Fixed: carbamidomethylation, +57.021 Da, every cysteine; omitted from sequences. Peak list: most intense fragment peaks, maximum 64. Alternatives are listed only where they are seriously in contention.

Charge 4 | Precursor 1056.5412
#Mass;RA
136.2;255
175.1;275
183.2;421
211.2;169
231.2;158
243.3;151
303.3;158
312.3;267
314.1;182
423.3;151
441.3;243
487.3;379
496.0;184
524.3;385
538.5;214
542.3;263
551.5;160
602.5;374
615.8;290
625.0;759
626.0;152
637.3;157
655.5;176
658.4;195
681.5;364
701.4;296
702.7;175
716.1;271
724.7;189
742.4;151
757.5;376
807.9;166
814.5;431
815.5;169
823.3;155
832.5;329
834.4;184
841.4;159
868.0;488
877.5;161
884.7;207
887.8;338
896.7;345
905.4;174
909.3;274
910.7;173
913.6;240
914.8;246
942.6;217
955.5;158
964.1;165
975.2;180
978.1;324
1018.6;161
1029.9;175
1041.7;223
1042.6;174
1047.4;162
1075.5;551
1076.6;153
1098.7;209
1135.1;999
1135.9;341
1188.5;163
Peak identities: 136.2: Y immonium, 183.2: b2-H2O, 303.3: y2, 441.3: b4-H2O, 487.3: y4, 542.3: b5-H2O, 602.5: y5, 625.0: b11++, 681.5: b12++, 701.4: y6, 724.7: b13++ or y21+++, 757.5: y22+++, 807.9: y16++, 814.5: y7, 815.5: y7 M+1, 832.5: b15++, 834.4: b7, 868.0: b16++, 896.7: b17++, 905.4: b8, 913.6: y8, 978.1: b18++, 1018.6: b9, 1041.7: y9, 1042.6: y9 M+1, 1098.7: y10, 1135.1: y22++
Candidates, best first: {"ISEETHHALTELSTNAGYPITETLSGSGDLGQVLVDAIK(+27.99)K": "strong"}
Modifications: formylation on K39
Molecular formula: C183H296N48O66
Theoretical neutral mass: 4222.1281 Da
Precursor error: +1.8 ppm
Cleavages seen: 18 of 39
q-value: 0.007
Neutral mass: 4222.136 Da

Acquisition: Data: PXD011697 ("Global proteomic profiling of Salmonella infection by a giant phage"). Taxon: Salmonella phage SPN3US. Sample conditions: material: cells; medium: M9CA medium with glucose. Protease: trypsin. Instrument used: Orbitrap Fusion Lumos. Fragment masses are of low resolution, good to about 0.5 m/z.